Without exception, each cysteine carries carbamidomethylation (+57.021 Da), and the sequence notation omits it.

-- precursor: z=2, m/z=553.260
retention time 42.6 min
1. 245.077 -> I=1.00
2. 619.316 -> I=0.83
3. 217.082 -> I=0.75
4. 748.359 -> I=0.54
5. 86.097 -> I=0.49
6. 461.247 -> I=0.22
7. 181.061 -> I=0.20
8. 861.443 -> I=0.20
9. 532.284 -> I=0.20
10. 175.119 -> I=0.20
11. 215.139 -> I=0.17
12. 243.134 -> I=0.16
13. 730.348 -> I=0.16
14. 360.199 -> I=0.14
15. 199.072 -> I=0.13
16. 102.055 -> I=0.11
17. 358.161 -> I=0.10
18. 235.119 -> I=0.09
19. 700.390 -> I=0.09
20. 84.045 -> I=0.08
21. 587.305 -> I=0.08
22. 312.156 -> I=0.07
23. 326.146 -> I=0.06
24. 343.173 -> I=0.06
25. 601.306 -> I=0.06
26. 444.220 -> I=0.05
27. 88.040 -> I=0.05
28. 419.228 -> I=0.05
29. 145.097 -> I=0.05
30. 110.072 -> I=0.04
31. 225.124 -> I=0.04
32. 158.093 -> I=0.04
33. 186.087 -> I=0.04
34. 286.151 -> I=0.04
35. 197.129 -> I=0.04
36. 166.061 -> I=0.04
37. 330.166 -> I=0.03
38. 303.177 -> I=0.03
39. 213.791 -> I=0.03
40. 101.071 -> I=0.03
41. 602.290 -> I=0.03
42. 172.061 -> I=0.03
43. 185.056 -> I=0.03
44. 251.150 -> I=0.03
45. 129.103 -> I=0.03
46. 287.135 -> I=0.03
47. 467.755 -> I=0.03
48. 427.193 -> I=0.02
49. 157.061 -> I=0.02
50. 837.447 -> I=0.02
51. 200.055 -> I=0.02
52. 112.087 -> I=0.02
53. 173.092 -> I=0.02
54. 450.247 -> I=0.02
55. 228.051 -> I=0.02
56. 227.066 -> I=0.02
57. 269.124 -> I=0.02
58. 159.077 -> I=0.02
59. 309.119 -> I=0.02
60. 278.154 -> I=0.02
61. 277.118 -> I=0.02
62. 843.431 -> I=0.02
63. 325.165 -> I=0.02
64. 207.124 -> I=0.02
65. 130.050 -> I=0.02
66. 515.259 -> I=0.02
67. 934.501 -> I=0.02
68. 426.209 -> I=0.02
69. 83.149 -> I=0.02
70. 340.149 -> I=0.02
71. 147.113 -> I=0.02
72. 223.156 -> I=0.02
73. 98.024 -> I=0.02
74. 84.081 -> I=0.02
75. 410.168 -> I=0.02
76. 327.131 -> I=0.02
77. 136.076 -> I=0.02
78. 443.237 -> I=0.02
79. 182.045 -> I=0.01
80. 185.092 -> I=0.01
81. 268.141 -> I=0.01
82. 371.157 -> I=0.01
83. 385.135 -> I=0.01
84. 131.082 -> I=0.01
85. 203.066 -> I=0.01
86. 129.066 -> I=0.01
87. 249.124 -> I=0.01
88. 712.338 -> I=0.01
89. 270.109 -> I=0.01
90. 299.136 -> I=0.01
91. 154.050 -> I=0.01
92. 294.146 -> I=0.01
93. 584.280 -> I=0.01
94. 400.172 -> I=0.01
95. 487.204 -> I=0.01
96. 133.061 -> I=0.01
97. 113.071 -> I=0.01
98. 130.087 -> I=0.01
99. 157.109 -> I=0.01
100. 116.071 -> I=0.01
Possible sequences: {"DELESATGQR": "near certain"}
Mods: none; Chemical formula: C43H72N14O20; Calculated monoisotopic mass: 1104.5047 Da; Explained intensity: 78%; Residues whose order the peaks leave open: D1-E2
Labelled peaks:
175.119 → y(1)
303.177 → y(2)
360.199 → y(3)
461.247 → y(4)
532.284 → y(5)
619.316 → y(6)
748.359 → y(7)
861.443 → y(8)
245.077 → b(2)
358.161 → b(3)
487.204 → b(4)
157.109 → y(1)-H2O
158.093 → y(1)-NH3
286.151 → y(2)-NH3
343.173 → y(3)-NH3
443.237 → y(4)-H2O
444.220 → y(4)-NH3
515.259 → y(5)-NH3
601.306 → y(6)-H2O
602.290 → y(6)-NH3
730.348 → y(7)-H2O
843.431 → y(8)-H2O
227.066 → b(2)-H2O
340.149 → b(3)-H2O
88.040 → a(1)
217.082 → a(2)
330.166 → a(3)
131.082 → SA-CO internal
145.097 → AT-CO internal
159.077 → SA internal
173.092 → AT internal
186.087 → GQ internal
215.139 → EL-CO internal
225.124 → EL-H2O internal
243.134 → EL internal
269.124 → TGQ-H2O internal
287.135 → TGQ internal
84.045 → imm E-H2O
86.097 → imm L/I
101.071 → imm Q
102.055 → imm E
112.087 → imm R-NH3

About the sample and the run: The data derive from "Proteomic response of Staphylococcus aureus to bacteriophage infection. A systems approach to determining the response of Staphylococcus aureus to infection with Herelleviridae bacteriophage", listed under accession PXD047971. Sample: Staphylococcus aureus. Experimental condition: strain: SA191REV (sequence type 239); material: cells; medium: LB. Proteins were cut into peptides with trypsin. MS instrument: Q Exactive HF.